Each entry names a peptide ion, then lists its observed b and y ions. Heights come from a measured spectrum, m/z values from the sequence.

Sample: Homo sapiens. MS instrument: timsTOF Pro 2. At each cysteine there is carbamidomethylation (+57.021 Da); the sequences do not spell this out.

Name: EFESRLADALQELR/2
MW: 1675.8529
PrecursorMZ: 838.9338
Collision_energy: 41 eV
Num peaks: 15
288.203 60 y2
417.246 29 y3
545.304 26 y4
649.294 16 b5
658.388 43 y5
729.425 100 y6
762.378 48 b6
844.452 27 y7
948.442 60 b8
1019.479 32 b9
1028.573 47 y9
1132.563 23 b10
1260.622 27 b11
1389.664 51 b12
1502.749 33 b13

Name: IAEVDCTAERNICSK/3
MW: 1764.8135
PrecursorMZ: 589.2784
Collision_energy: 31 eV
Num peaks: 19
185.128 26 b2
314.171 31 b3
394.175 53 y3
453.727 25 y7++
489.245 54 y8++
539.769 57 y9++
619.784 58 y10++
621.302 22 y5
677.298 87 y11++
726.832 23 y12++
777.404 58 y6
791.353 100 y13++
826.872 41 y14++
906.446 39 y7
977.483 29 y8
1078.531 45 y9
1238.562 24 y10
1259.568 33 b11
1353.589 35 y11

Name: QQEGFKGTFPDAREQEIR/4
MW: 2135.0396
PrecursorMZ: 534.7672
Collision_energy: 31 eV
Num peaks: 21
288.203 49 y2
415.728 35 y6++
417.246 19 y3
443.188 38 b4
451.246 100 y7++
508.760 34 y8++
545.304 73 y4
557.286 57 y9++
630.820 50 y10++
674.347 19 y5
681.344 45 y11++
709.855 24 y12++
718.352 8 b6
773.902 30 y13++
830.448 33 y6
860.408 10 b15++
875.947 39 y15++
901.485 33 y7
940.469 40 y16++
1113.565 27 y9
1260.633 26 y10

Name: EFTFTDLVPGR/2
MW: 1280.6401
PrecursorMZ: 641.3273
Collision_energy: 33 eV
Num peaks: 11
232.140 10 y2
277.118 24 b2
329.193 100 y3
428.262 11 y4
541.346 25 y5
626.282 57 b5
656.373 62 y6
741.309 10 b6
757.420 69 y7
904.489 29 y8
1005.536 26 y9

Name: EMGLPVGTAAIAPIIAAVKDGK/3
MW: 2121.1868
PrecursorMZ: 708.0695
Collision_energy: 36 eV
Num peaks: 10
261.090 31 b2
344.703 100 y7++
431.196 31 b4
598.374 24 y12++
617.362 36 y6
688.399 56 y7
1011.620 27 y10
1082.657 11 y11
1266.778 25 y13
1594.953 24 y17

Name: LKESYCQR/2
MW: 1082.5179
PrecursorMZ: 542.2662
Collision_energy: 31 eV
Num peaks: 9
242.186 12 b2
303.178 19 y2
371.229 4 b3
458.261 5 b4
463.208 19 y3
626.271 18 y4
713.304 100 y5
842.346 63 y6
970.441 25 y7

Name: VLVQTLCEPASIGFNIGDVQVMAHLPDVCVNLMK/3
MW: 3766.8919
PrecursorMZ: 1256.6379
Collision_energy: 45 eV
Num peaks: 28
440.287 63 b4
541.334 32 b5
604.349 15 y5
654.419 76 b6
764.378 14 y13++
764.379 46 y6
814.449 31 b7
877.941 85 y15++
927.475 51 y16++
943.492 14 b8
1013.500 48 y18++
1070.042 45 y19++
1075.527 15 y9
1111.582 66 b10
1127.063 37 y20++
1198.614 14 b11
1200.597 52 y21++
1229.108 73 y22++
1285.650 63 y23++
1311.698 15 b12
1329.166 32 y24++
1347.193 14 b25++
1364.685 30 y25++
1413.211 100 y26++
1477.732 38 y27++
1557.748 59 y28++
1614.290 28 y29++
1664.813 14 y30++

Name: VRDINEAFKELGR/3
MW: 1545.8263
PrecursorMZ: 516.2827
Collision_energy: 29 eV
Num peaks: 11
345.224 44 y3
364.190 40 b6++
474.267 11 y4
532.280 100 y9++
598.331 25 b5
602.362 41 y5
646.336 10 y11++
727.373 46 b6
749.430 11 y6
798.410 64 b7
820.468 11 y7

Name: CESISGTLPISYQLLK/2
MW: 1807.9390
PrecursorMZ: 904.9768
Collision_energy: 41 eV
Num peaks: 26
260.197 3 y2
290.081 45 b2
373.281 5 y3
377.113 69 b3
490.197 23 b4
501.340 11 y4
577.229 19 b5
634.250 2 b6
664.403 12 y5
735.298 14 b7
751.435 29 y6
848.382 13 b8
864.519 7 y7
945.435 6 b9
961.572 100 y8
1058.519 10 b10
1074.656 30 y9
1145.551 1 b11
1175.703 14 y10
1232.725 35 y11
1308.614 3 b12
1319.757 59 y12
1432.841 7 y13
1436.673 3 b13
1519.873 16 y14
1549.757 4 b14

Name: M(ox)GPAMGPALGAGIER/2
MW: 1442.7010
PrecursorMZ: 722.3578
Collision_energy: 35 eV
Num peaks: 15
302.117 21 b3
373.154 28 b4
474.267 6 y4
504.194 44 b5
545.304 7 y5
561.216 22 b6
602.326 62 y6
658.269 15 b7
715.410 6 y7
842.390 14 b9
883.500 100 y9
940.521 94 y10
1071.562 37 y11
1142.599 13 y12
1239.651 36 y13